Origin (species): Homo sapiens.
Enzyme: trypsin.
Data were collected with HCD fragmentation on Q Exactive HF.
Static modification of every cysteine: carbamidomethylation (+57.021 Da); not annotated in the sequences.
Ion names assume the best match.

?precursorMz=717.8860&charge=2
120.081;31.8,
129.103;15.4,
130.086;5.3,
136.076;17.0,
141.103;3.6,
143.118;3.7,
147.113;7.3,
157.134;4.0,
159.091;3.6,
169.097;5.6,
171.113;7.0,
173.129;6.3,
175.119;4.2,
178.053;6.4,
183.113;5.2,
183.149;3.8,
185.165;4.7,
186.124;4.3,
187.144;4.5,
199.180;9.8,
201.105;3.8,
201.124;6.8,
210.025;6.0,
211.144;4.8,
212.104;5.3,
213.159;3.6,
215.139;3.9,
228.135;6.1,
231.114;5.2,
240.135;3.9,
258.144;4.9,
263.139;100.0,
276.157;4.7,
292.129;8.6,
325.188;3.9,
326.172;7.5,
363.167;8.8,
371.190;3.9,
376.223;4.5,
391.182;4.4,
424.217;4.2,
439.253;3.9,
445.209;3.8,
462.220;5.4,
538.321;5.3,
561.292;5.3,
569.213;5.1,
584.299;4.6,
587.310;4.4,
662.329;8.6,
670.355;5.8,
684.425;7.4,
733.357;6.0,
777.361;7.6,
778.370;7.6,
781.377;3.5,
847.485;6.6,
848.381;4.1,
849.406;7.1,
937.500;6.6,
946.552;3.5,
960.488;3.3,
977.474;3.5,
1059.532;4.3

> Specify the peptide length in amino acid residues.
The peptide is 13 residues long.

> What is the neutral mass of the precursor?
1433.757 Da, found by subtracting 1.00728 from the m/z and multiplying the difference by 2.

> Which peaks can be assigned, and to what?
m/z 263.14: y2
m/z 376.22: y3
m/z 292.13: b2
m/z 363.17: b3
m/z 733.36: b7
m/z 960.49: b9
m/z 371.19: LGAE internal
m/z 120.08: F immonium
m/z 136.08: Y immonium

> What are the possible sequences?
YQALGAELNVLPF
Conf.: high, 99%

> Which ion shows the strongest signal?
For m/z 263.139, the assignment is y2: the last 2 residues (PF), charge 1+.

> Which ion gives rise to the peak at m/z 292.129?
m/z 292.129 is due to b2, that is, the first 2 residues (YQ), charge 1+.

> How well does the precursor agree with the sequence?
By calculation the m/z is 717.8850, which means an error of +1.4 ppm.